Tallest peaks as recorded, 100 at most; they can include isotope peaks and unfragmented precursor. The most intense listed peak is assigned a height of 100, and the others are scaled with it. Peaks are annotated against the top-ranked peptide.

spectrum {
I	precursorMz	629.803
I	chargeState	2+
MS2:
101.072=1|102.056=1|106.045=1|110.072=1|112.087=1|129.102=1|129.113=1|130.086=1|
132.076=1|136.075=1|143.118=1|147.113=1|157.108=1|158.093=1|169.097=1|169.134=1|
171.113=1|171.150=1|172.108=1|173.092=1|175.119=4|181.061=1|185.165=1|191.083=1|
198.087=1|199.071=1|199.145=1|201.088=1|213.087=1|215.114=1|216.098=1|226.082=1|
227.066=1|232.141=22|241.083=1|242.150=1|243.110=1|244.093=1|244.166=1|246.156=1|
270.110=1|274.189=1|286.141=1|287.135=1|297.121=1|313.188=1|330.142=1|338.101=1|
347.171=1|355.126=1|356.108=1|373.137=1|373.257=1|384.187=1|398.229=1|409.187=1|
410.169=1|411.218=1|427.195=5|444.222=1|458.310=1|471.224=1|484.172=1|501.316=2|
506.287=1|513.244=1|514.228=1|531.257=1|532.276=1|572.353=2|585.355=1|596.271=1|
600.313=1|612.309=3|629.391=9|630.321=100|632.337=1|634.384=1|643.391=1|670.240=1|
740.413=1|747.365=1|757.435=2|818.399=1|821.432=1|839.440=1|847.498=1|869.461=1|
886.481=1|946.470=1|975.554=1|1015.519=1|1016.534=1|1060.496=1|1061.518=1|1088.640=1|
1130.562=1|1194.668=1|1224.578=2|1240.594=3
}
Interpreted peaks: 175.12 is y1 +R, 274.19 is y2 +V, 373.26 is y3 +V, 501.32 is y5 +GA, 572.35 is y6 +A, 643.39 is y7 +A, 757.44 is y8 +N, 886.48 is y9 +E, 1015.52 is y10 +E, 244.09 is b2 +QD, 373.14 is b3 +E, 157.11 is y1-H2O, 158.09 is y1-NH3, 740.41 is y8-NH3, 226.08 is b2-H2O, 227.07 is b2-NH3, 355.13 is b3-H2O, 356.11 is b3-NH3, 484.17 is b4-H2O, 670.24 is b6-NH3, 101.07 is a1, 216.10 is a2, 102.06 is immonium E, 112.09 is immonium R-NH3, 129.11 is immonium R
Candidates, best first: {"QDEENAAGAVVR": 0.99}
Chemical formula: C50H83N17O21 | Bonds covered: 9 of 11 | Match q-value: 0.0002 | Taxon: Streptomyces rimosus | Precursor neutral mass: 1257.591 Da | Residues the ladder does not order: Q1-D2, G8-A9

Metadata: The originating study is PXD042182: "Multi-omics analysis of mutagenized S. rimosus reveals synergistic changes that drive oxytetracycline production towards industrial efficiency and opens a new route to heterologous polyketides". The analysed material came from Streptomyces rimosus subsp. rimosus. Recorded for this sample: material: cells. Proteins were cut into peptides with trypsin. Note that the instrument was Q Exactive HF. The software merged each recognised isotope cluster into one peak at charge 1.